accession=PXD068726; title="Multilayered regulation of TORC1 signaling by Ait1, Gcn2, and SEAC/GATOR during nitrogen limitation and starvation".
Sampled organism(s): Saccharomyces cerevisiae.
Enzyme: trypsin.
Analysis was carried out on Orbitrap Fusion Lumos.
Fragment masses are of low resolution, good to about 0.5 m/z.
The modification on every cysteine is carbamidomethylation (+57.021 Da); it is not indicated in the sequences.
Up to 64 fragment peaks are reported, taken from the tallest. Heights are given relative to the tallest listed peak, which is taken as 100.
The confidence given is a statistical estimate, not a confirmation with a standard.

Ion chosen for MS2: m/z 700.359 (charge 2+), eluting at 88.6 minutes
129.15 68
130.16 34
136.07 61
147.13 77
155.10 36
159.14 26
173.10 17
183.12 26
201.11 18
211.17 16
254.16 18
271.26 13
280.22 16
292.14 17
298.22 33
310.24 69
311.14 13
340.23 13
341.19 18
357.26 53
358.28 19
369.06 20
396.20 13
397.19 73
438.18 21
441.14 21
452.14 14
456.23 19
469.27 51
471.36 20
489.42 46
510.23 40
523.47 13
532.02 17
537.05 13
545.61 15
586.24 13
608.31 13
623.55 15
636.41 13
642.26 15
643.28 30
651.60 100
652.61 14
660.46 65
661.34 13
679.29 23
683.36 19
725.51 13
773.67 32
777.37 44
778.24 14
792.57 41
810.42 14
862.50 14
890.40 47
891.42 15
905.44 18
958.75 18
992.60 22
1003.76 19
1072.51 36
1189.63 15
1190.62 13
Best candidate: NRS(+79.97)EPIILSYK
Estimated confidence: firm
Mods: phosphorylation on S3 | Elemental formula: C59H99N16O21P | Explained intensity: 49% | Backbone bonds with an ion: 8 of 10 | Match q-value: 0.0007 | Protein: Nucleus-vacuole junction protein 1 (NVJ1, P38881) | Residues: 154-164 | Precursor neutral mass: 1398.703 Da | Order taken from the database: E4-I6
Peak identities: 129.15 y1-H2O, 136.07 Imm-Y, 147.13 y1, 254.16 b2-NH3, 271.26 b2, 292.14 y2-H2O, 310.24 y2, 340.23 b3-H3PO4 or b6-H3PO4++, 397.19 y3, 438.18 b3, 469.27 b4-H3PO4, 510.23 y4, 643.28 y10++, 651.60 precursor-H3PO4++, 679.29 b6-H3PO4, 777.37 b6, 778.24 b6 M+1, 890.40 b7, 891.42 b7 M+1, 905.44 b8-H3PO4, 992.60 b9-H3PO4, 1072.51 b9-H2O